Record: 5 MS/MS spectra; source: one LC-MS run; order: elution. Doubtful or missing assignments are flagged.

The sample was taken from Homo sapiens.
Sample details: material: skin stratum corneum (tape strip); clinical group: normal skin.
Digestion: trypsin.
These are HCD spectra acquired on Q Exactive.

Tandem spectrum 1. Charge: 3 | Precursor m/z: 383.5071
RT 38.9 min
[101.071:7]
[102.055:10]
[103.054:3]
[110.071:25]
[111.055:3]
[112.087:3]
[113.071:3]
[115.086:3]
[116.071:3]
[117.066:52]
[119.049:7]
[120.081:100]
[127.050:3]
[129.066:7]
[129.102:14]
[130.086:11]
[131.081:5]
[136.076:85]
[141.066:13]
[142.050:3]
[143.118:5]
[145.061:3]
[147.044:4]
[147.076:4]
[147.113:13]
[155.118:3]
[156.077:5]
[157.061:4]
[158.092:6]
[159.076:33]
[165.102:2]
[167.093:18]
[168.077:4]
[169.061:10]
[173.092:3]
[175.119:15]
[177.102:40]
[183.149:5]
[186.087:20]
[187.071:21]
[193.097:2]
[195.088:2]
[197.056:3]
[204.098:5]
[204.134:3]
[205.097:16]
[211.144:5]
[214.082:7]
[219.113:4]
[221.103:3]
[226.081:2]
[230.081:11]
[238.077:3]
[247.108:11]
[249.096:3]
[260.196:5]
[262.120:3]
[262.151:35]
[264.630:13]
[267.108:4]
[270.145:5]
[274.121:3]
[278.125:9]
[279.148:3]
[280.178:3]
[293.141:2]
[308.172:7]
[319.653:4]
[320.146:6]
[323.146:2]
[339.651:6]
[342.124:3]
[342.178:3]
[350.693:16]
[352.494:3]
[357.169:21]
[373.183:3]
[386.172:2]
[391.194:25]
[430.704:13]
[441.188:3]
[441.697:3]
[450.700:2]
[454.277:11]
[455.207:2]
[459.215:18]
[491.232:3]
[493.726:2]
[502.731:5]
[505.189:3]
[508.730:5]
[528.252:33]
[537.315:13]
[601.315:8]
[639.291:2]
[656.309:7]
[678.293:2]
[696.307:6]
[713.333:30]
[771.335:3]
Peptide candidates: no peptide assigned
Observed mass: 1147.499 Da

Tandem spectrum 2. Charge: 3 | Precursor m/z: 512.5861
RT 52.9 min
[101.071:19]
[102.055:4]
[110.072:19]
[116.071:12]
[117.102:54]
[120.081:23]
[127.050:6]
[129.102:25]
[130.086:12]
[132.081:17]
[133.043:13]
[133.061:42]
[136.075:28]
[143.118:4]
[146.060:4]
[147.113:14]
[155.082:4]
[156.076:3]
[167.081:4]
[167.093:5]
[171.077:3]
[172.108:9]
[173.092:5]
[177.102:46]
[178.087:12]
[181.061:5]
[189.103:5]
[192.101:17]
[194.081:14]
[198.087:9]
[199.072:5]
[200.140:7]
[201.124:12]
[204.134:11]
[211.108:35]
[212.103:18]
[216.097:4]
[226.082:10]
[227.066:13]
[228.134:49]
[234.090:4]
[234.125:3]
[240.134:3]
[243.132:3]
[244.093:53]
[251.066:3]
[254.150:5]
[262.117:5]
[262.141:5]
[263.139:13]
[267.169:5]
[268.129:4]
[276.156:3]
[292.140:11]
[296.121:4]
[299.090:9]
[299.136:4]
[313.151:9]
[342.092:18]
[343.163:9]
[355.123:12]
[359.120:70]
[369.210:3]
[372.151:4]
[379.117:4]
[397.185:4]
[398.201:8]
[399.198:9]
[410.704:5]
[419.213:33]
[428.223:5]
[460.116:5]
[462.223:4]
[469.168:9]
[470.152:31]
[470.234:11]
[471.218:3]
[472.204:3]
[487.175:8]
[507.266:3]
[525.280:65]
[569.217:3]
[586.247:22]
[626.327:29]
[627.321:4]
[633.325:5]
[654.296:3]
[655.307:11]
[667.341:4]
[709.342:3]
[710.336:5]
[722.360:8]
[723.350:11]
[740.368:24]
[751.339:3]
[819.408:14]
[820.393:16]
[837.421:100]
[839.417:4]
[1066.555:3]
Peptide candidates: {"VQDQDLPNTPH[Carbamidomethyl]SK": "more likely than not"}
Observed mass: 1534.736 Da
Fragment matches: immonium Q (101.071), immonium H (110.072), y1-H2O (129.102), y1-NH3 (130.086), y1 (147.113), a2 (200.140), b2-NH3 (211.108), b2 (228.134), y4^2 (263.139), int(PNT) (313.151), b3 (343.163), int(DQD) (359.120), int(QDQ) (372.151), y7-NH3^2 (410.704), y7^2 (419.213), y3 (428.223), b4 (471.218), int(DQDL) (472.204), int(QDQD) (487.175), y4-H2O (507.266), y4 (525.280), b5-NH3 (569.217), b5 (586.247), y5 (626.327), y12-NH3^2 (710.336), y6-H2O (722.360), y6-NH3 (723.350), y6 (740.368), y7-H2O (819.408), y7-NH3 (820.393), y7 (837.421)

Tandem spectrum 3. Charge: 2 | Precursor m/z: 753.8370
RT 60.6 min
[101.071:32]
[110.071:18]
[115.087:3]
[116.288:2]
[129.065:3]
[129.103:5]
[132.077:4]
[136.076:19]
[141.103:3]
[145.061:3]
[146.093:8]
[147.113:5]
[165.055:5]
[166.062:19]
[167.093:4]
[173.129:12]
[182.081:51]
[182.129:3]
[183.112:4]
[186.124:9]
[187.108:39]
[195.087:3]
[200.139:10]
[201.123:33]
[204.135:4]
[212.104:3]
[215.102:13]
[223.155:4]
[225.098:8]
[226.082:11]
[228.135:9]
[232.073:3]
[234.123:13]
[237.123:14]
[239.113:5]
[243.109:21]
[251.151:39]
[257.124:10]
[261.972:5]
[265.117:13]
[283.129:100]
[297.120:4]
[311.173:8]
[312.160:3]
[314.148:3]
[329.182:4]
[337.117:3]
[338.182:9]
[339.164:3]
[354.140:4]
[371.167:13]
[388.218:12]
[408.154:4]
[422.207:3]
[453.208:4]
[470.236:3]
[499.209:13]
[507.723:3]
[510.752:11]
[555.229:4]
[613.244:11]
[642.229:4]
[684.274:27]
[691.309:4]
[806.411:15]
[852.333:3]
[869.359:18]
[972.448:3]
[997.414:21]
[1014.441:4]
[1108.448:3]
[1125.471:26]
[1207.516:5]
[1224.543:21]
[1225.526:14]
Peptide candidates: {"IHSDC[Carbamidomethyl]AANQQVTY": "almost certain"}
Molecular formula: C62H95N19O23S
Bond coverage: 10 of 12
Observed mass: 1505.659 Da
Order not shown by the fragments: I1-H2, A7-N8
Fragment matches: immonium Q (101.071), immonium H (110.071), immonium Y (136.076), int(VT-CO) (173.129), y1 (182.081), int(VT-H2O) (183.112), int(QV-CO) (200.139), int(VT) (201.123), a2 (223.155), int(HS) (225.098), int(QV) (228.135), int(C[Carbamidomethyl]A) (232.073), int(NQ) (243.109), b2 (251.151), int(QQ) (257.124), y2-H2O (265.117), y2 (283.129), int(QVT-H2O) (311.173), int(ANQ) (314.148), int(QVT) (329.182), b3 (338.182), int(NQQ) (371.167), b4 (453.208), int(NQQV) (470.236), b9^2 (499.209), b5 (613.244), b6 (684.274), b8-NH3 (852.333), b8 (869.359), b9 (997.414), b10-NH3 (1108.448), b10 (1125.471), b11-NH3 (1207.516), b11 (1224.543)

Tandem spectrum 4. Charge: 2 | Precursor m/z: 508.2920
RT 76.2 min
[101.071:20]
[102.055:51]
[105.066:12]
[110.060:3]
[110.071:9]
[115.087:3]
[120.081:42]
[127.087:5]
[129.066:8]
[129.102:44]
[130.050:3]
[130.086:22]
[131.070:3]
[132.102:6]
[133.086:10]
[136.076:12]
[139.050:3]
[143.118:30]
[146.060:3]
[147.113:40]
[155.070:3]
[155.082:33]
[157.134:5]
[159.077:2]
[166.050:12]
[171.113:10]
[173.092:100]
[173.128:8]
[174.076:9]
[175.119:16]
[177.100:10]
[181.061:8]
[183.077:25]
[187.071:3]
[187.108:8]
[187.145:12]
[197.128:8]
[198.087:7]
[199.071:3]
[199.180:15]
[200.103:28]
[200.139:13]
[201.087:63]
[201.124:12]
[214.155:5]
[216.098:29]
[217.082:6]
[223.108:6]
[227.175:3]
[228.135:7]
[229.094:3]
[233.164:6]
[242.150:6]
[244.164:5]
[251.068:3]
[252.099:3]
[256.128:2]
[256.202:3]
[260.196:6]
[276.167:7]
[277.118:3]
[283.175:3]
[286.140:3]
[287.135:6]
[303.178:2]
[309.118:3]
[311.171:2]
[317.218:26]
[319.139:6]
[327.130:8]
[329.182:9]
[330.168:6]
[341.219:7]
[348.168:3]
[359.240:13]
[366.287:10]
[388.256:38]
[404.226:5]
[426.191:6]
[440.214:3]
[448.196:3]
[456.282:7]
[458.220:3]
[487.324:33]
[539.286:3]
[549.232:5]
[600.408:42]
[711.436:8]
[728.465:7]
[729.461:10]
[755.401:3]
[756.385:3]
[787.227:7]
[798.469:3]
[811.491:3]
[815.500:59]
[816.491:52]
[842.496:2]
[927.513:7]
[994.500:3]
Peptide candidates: {"AQSQ[Deamidated]LVAGIK": "highly likely"}
Molecular formula: C44H78N12O15
Bond coverage: 8 of 9
Observed mass: 1014.569 Da
Order not shown by the fragments: A1-Q2
Fragment matches: immonium Q (101.071), y1-H2O (129.102), y1-NH3 (130.086), y1 (147.113), b2-NH3 (183.077), b2 (200.103), int(VAG) (228.135), int(AGI) (242.150), y5^2 (244.164), y2 (260.196), b3 (287.135), y3 (317.218), int(SQ[Deamidated]L) (330.168), int(LVAG) (341.219), y4 (388.256), y5 (487.324), y6 (600.408), b8 (756.385), y8-H2O (798.469), y9-NH3 (927.513)

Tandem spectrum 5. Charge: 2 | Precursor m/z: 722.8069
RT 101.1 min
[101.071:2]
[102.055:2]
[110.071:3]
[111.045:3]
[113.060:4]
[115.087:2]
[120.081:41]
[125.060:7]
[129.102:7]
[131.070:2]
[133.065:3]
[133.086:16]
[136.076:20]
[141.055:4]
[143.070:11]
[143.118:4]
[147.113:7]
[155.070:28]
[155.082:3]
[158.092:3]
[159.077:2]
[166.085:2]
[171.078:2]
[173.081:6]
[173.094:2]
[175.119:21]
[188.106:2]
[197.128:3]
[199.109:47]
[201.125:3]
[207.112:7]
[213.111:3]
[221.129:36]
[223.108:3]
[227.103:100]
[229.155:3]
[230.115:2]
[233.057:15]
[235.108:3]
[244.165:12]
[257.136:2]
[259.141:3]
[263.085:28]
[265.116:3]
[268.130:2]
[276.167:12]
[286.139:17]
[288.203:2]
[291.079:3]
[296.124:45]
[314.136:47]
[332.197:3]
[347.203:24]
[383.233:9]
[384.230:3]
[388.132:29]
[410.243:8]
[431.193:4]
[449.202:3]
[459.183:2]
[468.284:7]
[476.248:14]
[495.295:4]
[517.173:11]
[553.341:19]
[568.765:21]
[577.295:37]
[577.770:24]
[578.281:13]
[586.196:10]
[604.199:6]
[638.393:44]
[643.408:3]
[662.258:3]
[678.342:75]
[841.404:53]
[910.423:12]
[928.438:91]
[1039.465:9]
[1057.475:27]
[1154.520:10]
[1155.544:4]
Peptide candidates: {"C[Pyro-carbamidomethyl]FPESYTTEATR": "more likely than not"}
Observed mass: 1443.599 Da
Fragment matches: immonium E (102.055), immonium F (120.081), immonium Y (136.076), y1-NH3 (158.092), y1 (175.119), int(PE-CO) (199.109), int(PE) (227.103), y2-NH3 (259.141), a2 (263.085), int(YT) (265.116), y2 (276.167), b2 (291.079), int(PES-H2O) (296.124), int(PES) (314.136), y3 (347.203), b3 (388.132), y4 (476.248), b4 (517.173), y10-H2O^2 (568.765), y5 (577.295), y10^2 (577.770), b5-H2O (586.196), b5 (604.199), y6 (678.342), y7 (841.404), y8-H2O (910.423), y8 (928.438), y9-H2O (1039.465), y9 (1057.475), y10 (1154.520)